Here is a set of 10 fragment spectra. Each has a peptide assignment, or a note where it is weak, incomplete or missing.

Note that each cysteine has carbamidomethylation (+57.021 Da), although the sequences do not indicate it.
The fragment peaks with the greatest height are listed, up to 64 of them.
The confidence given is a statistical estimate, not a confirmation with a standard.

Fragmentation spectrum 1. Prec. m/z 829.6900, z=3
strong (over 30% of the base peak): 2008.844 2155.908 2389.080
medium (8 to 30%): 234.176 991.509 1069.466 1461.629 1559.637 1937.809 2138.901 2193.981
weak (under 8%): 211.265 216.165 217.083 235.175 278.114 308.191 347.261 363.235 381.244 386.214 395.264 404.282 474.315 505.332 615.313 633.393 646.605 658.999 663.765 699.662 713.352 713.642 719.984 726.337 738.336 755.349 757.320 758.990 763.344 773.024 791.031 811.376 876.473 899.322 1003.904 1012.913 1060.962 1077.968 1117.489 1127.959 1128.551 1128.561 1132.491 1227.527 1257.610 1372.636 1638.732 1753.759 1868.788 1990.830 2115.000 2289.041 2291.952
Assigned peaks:
* 347.261 = y3+ +PVK(+4)
* 404.282 = y4+ +G
* 505.332 = y5+ +T
* 633.393 = y7+ +GA
* 876.473 = y9+ +EN
* 991.509 = y10+ +D
* 1128.561 = y11+ +H
* 1257.610 = y12+ +E
* 1372.636 = y13+ +D
* 755.349 = y14++ +H
* 1638.732 = y15+ +E
* 1753.759 = y16+ +D
* 1868.788 = y17+ +D
* 234.176 = b2+ +TK(+4)
* 381.244 = b3+ +F
* 308.191 = y7-H2O++
* 1937.809 = y18-H3PO4+
* 2008.844 = y19-H3PO4+
* 2155.908 = y20-H3PO4+
* 216.165 = b2-H2O+
* 363.235 = b3-H2O+
* 1132.491 = b10-H3PO4+
* 757.320 = b13-H3PO4++
Interpretation: TK(+4)FAS(ph)DDEHDEHDENGATGPVK(+4) (98%)
Modified residues: a SILAC label on K2, phosphorylation on S5 and a SILAC label on K22
Theoretical neutral mass: 2486.0475 Da
Bonds covered: 15 of 21
Precursor neutral mass: 2486.048 Da

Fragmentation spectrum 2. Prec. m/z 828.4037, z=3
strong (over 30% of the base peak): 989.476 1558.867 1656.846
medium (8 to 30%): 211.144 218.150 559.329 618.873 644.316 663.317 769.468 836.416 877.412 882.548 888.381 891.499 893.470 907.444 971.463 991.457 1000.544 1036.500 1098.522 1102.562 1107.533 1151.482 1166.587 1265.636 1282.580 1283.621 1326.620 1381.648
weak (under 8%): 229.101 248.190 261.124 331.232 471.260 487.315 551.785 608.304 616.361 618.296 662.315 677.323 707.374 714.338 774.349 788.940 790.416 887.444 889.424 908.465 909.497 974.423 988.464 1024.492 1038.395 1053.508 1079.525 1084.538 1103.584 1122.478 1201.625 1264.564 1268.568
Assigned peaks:
* 248.190 = y2+ +PK(+4)
* 663.317 = y5+ +PHT(ph)
* 989.476 = y8+ +PTQ
* 1102.562 = y9+ +L
* 551.785 = y9++
* 1201.625 = y10+ +V
* 211.144 = b2+ +LP
* 471.260 = b4+ +PY
* 1282.580 = b11+
* 1381.648 = b12+ +V
* 774.349 = y6-NH3+
* 891.499 = y8-H3PO4+
* 971.463 = y8-H2O+
* 1151.482 = b10-H2O+
* 1264.564 = b11-H2O+
* 618.296 = int(PPYPY)
Interpretation: LPPYPYSS(ph)PSLVLPTQPHT(ph)PK(+4) (55%) or LPPYPY(ph)SSPSLVLPTQPHT(ph)PK(+4) (15%) or LPPYPYS(ph)SPSLVLPTQPHT(ph)PK(+4) (15%)
Precursor neutral mass: 2482.189 Da

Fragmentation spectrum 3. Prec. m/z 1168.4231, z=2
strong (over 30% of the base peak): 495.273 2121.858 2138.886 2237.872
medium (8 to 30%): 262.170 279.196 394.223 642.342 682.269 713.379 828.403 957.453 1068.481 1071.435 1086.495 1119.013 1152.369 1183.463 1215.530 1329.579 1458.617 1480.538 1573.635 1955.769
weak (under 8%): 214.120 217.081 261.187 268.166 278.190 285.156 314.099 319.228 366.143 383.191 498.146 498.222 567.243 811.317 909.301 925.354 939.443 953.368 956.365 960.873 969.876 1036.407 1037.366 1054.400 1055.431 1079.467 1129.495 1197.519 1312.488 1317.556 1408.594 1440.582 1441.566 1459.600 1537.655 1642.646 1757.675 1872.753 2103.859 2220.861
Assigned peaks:
* 279.196 = y2+ +QK(+4)
* 394.223 = y3+ +D
* 495.273 = y4+ +T
* 642.342 = y5+ +F
* 713.379 = y6+ +A
* 828.403 = y7+ +D
* 957.453 = y8+ +E
* 1086.495 = y9+ +E
* 1215.530 = y10+ +E
* 1329.579 = y11+ +N
* 1458.617 = y12+ +E
* 1573.635 = y13+ +D
* 366.143 = b3+ +ALT(ph)
* 261.187 = y2-H2O+
* 262.170 = y2-NH3+
* 939.443 = y8-H2O+
* 1068.481 = y9-H2O+
* 1197.519 = y10-H2O+
* 1642.646 = y14-H3PO4+
* 1757.675 = y15-H3PO4+
* 1872.753 = y16-H3PO4+
* 268.166 = b3-H3PO4+
* 383.191 = b4-H3PO4+
* 498.222 = b5-H3PO4+
* 909.301 = b8-H3PO4+
* 1152.369 = b10-H3PO4+
* 217.081 = int(TD)
Interpretation: ALT(ph)DDS(ph)DENEEEDAFTDQK(+4) (99%)
Modified residues: phosphorylation on T3, phosphorylation on S6 and a SILAC label on K19
Theoretical neutral mass: 2334.8240 Da
Bonds covered: 13 of 18
Precursor neutral mass: 2334.832 Da

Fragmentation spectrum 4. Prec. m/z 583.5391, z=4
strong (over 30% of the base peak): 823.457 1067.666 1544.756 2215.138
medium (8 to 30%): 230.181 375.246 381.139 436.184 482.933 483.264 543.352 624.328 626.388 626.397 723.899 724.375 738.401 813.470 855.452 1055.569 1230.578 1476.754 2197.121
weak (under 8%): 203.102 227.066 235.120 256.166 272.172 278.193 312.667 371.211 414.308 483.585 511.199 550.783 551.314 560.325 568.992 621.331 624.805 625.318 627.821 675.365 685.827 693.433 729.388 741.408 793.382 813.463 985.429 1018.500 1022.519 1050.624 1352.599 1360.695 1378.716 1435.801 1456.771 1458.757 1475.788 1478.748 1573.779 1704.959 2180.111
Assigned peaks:
* 414.308 = y3+ +TR(+6)K(+4)
* 543.352 = y4+ +E
* 724.375 = y5+ +T(ph)
* 1573.779 = y13+
* 1378.716 = b13+
* 626.388 = y5-H3PO4+
* 741.408 = y6-H3PO4+
* 371.211 = y6-H3PO4++
* 855.452 = y7-H3PO4+
* 1055.569 = y9-H3PO4+
* 621.331 = y11-H3PO4++
* 1475.788 = y13-H3PO4+
* 738.401 = y13-H3PO4++
* 1704.959 = y15-H3PO4+
* 227.066 = b2-NH3+
* 381.139 = b4-NH3+
* 511.199 = b5-H2O+
* 624.805 = b12-NH3++
* 1360.695 = b13-H2O+
Interpretation: QDGPMPK(+4)PHSVSLNDT(ph)ETR(+6)K(+4) (90%)
Modified residues: a SILAC label on K7, phosphorylation on T16, a heavy SILAC label on R19 and a SILAC label on K20
Theoretical neutral mass: 2330.1273 Da
Bonds covered: 5 of 19
Precursor neutral mass: 2330.127 Da

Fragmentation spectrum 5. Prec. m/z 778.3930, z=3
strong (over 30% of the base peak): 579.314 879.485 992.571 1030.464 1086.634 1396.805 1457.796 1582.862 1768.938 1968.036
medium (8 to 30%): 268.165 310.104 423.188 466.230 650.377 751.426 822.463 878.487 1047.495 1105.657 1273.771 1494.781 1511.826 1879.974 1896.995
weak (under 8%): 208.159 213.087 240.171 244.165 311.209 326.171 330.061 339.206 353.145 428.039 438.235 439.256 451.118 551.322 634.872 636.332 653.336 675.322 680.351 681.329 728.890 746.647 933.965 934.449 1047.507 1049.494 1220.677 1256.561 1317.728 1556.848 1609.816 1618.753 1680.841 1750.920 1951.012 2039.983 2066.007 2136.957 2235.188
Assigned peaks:
* 1086.634 = y9+
* 1494.781 = y13+
* 1609.816 = y14+ +D
* 1680.841 = y15+ +A
* 933.965 = y16++ +W
* 2066.007 = y18+ +AQ
* 268.165 = b3+ +GPI
* 339.206 = b4+ +A
* 653.336 = b6+ +QW
* 2039.983 = b19+
* 634.872 = y11-H3PO4++
* 1396.805 = y13-H3PO4+
* 1511.826 = y14-H3PO4+
* 1582.862 = y15-H3PO4+
* 1768.938 = y16-H3PO4+
* 1896.995 = y17-H3PO4+
* 1968.036 = y18-H3PO4+
* 240.171 = a3+
* 311.209 = a4+
Interpretation: GPIAQWADGAIS(ph)PNGHR(+6)PQLR(+6) (85%)
Modified residues: phosphorylation on S12, a heavy SILAC label on R17 and a heavy SILAC label on R21
Theoretical neutral mass: 2332.1629 Da
Bonds covered: 8 of 20
Precursor neutral mass: 2332.157 Da

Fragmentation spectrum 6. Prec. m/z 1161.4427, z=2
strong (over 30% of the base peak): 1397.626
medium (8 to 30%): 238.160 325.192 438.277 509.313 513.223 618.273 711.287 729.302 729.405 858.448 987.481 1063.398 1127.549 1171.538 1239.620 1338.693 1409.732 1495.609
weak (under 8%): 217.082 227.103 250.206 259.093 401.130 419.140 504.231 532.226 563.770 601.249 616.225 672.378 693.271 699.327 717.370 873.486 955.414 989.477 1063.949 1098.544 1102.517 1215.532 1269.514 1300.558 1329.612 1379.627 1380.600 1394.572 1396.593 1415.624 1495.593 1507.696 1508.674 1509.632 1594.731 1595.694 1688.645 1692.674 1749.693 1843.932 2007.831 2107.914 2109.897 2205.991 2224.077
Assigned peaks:
* 238.160 = y2+ +GR(+6)
* 325.192 = y3+ +S
* 438.277 = y4+ +L
* 509.313 = y5+ +A
* 672.378 = y6+ +Y
* 729.405 = y7+ +G
* 858.448 = y8+ +E
* 987.481 = y9+ +E
* 1102.517 = y10+ +D
* 1269.514 = y11+ +S(ph)
* 1495.609 = y13+ +PE
* 217.082 = b2+ +SE
* 419.140 = b4+ +SD
* 532.226 = b5+ +L
* 1171.538 = y11-H3PO4+
* 1300.558 = y12-H3PO4+
* 1397.626 = y13-H3PO4+
* 699.327 = y13-H3PO4++
* 1692.674 = y15-H3PO4+
* 2007.831 = y18-H3PO4+
* 401.130 = b4-H2O+
* 601.249 = b6-H3PO4+
* 729.302 = b7-H3PO4+
* 955.414 = b9-H3PO4+
* 504.231 = a5+
* 227.103 = int(PE)
* 259.093 = int(EE)
Interpretation: SESDLS(ph)QPES(ph)DEEGYALSGR(+6) (99%)
Modified residues: phosphorylation on S6, phosphorylation on S10 and a heavy SILAC label on R20
Theoretical neutral mass: 2320.8717 Da
Bonds covered: 14 of 19
Precursor neutral mass: 2320.871 Da

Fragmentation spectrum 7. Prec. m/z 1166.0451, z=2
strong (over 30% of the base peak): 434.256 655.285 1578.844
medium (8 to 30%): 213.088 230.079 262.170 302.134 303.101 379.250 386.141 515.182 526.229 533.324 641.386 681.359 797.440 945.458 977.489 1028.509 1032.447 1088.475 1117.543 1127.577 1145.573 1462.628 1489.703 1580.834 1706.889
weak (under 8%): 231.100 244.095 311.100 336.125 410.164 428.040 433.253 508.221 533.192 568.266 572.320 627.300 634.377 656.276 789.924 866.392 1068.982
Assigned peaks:
* 434.256 = y4+
* 533.324 = y5+ +V
* 634.377 = y6+ +T
* 797.440 = y7+ +Y
* 1578.844 = y15+
* 789.924 = y15++
* 1706.889 = y17+ +GA
* 655.285 = b7-H3PO4+
* 866.392 = b10-H3PO4+
Interpretation: GDWS(ph)VGAPGGVQEITYTVPADK(+4) (90%)
Modified residues: phosphorylation on S4 and a SILAC label on K22
Theoretical neutral mass: 2330.0770 Da
Bonds covered: 6 of 21
Precursor neutral mass: 2330.076 Da

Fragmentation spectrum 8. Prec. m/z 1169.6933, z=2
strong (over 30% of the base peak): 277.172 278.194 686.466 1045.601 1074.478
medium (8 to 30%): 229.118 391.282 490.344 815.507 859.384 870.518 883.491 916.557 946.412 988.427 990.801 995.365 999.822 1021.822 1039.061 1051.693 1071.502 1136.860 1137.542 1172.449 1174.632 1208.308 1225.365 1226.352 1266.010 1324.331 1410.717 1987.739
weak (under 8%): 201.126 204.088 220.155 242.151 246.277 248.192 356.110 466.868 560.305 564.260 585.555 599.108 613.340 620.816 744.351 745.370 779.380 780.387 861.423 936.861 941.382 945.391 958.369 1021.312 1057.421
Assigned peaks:
* 248.192 = y2+ +PK(+4)
* 229.118 = b2+ +VE
* 201.126 = a2+
Interpretation: VES(ph)VLSLLNAPGPNLK(+4)LVR(+6)PK(+4) (20%) or VESVLS(ph)LLNAPGPNLK(+4)LVR(+6)PK(+4) (10%)
Precursor neutral mass: 2337.372 Da

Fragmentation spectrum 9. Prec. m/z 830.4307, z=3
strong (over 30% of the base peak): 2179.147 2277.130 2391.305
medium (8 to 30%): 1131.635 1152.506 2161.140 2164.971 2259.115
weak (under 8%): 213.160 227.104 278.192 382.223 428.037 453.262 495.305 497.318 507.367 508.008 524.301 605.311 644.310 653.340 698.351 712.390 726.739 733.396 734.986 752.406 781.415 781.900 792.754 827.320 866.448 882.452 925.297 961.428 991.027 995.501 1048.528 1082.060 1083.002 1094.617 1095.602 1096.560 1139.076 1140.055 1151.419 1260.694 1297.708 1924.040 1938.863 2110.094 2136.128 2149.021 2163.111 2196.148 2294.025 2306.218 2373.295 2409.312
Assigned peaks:
* 495.305 = y4+
* 1131.635 = y9+
* 698.351 = y11++ +PS(ph)
* 2277.130 = y19+
* 1139.076 = y19++
* 213.160 = b2+ +LV
* 1094.617 = b10+
* 1297.708 = y11-H3PO4+
* 1924.040 = y16-H3PO4+
* 991.027 = y17-H3PO4++
* 2179.147 = y19-H3PO4+
* 2259.115 = y19-H2O+
* 1260.694 = b12-H3PO4+
* 227.104 = int(EP)
Interpretation: LVPTGPTHR(+6)EPS(ph)PVR(+6)YDNLSR(+6) (85%)
Modified residues: a heavy SILAC label on R9, phosphorylation on S12, a heavy SILAC label on R15 and a heavy SILAC label on R21
Theoretical neutral mass: 2488.2722 Da
Bonds covered: 4 of 20
Precursor neutral mass: 2488.270 Da

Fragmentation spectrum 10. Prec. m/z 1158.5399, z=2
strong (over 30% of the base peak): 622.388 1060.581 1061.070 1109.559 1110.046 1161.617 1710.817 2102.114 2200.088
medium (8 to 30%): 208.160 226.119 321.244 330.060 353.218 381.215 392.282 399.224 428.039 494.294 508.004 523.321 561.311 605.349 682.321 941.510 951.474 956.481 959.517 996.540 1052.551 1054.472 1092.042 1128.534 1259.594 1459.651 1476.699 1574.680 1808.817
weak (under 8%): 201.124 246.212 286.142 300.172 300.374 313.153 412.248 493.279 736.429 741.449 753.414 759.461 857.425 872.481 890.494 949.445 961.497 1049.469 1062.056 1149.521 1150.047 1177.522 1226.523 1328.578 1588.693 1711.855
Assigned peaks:
* 208.160 = y2+ +GK(+4)
* 321.244 = y3+ +L
* 392.282 = y4+ +A
* 523.321 = y5+ +M
* 753.414 = y7+ +TE
* 1049.469 = y9+ +S(ph)E
* 1259.594 = y11+ +PL
* 286.142 = b3+ +EVG
* 399.224 = b4+ +L
* 759.461 = b7+ +LK(+4)D
* 890.494 = b8+ +M
* 951.474 = y9-H3PO4+
* 1161.617 = y11-H3PO4+
* 1459.651 = y13-H3PO4+
* 1574.680 = y14-H3PO4+
* 381.215 = b4-H2O+
* 494.294 = b5-H2O+
* 741.449 = b7-H2O+
* 872.481 = b8-H2O+
* 959.517 = b9-H3PO4+
* 949.445 = b17-H3PO4++
* 201.124 = a2+
* 1109.559 = parent-H3PO4++
* 1149.521 = parent-H2O++
* 1150.047 = parent-NH3++
Interpretation: EVGLLK(+4)DMS(ph)PLS(ph)ETEMALGK(+4) (95%)
Modified residues: a SILAC label on K6, phosphorylation on S9, phosphorylation on S12 and a SILAC label on K20
Theoretical neutral mass: 2315.0683 Da
Bonds covered: 11 of 19
Precursor neutral mass: 2315.065 Da

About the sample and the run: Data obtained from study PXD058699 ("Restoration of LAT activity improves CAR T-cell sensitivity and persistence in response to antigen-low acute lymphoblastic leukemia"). The sample under study is from Homo sapiens. Digest: trypsin. These spectra were measured on Q Exactive HF-X. Charge deconvolution was applied to those fragments whose charge was readable.